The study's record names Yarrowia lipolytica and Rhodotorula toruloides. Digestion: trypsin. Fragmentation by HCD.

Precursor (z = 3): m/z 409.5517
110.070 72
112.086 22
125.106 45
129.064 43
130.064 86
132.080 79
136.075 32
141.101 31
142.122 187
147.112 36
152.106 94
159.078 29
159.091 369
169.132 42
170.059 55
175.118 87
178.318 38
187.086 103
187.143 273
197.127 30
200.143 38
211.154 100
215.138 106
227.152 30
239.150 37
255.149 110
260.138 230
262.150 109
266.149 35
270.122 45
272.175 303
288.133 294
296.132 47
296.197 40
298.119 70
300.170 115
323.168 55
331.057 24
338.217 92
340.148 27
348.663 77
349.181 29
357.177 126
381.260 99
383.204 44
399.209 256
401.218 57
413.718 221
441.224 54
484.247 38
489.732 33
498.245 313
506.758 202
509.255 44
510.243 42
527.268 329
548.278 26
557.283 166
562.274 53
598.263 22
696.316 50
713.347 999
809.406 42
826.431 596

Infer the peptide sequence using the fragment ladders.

Precursor: m/z 409.5517; charge: 3+; neutral mass: 1225.633 Da.

Beginning at water plus a proton (19.018), read the y ions from the C-terminus:
y1 175.118: +156.100 = R
y2 262.150: +87.032 = S
y3 399.209: +137.059 = H
y4 527.268: +128.059 = Q
y5 713.347: +186.079 = W
y6 826.431: +113.084 = L/I
Gap from the last y ion to MH+: 400.21 = residues not identified by this step

The b ladder begins at 1.007 (a proton) and is read from the N-terminus:
b2 215.138: +214.131 = a mass that would fit L/I + T
b3 401.218: +186.080 = W

Partial sequence: [214.131 Da]WLWQHSR. Each L may be isoleucine.

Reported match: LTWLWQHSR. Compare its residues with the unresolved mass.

LT accounts for the 214.131 gap (calc. 214.132).
Calculated mass 1225.636 Da; observed 1225.633 Da.

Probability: 0.99
Peak annotations: {"y(1)": 175.118, "y(2)": 262.150, "y(3)": 399.209, "y(4)": 527.268, "y(5)": 713.347, "y(5)++": 357.177, "y(6)": 826.431, "y(6)++": 413.718, "y(7)++": 506.758, "y(8)++": 557.283, "b(2)": 215.138, "b(3)": 401.218, "y(4)-H2O": 509.255, "y(4)-NH3": 510.243, "y(5)-NH3": 696.316, "y(5)-NH3++": 348.663, "y(6)-NH3": 809.406, "y(7)-NH3++": 498.245, "y(8)-H2O++": 548.278, "b(2)-H2O": 197.127, "b(3)-H2O": 383.204, "a(2)": 187.143, "internal TW-CO": 260.138, "internal TW-H2O": 270.122, "internal WL-CO": 272.175, "internal TW": 288.133, "internal WL": 300.170, "immonium H": 110.070, "immonium R-NH3": 112.086, "immonium W": 159.091}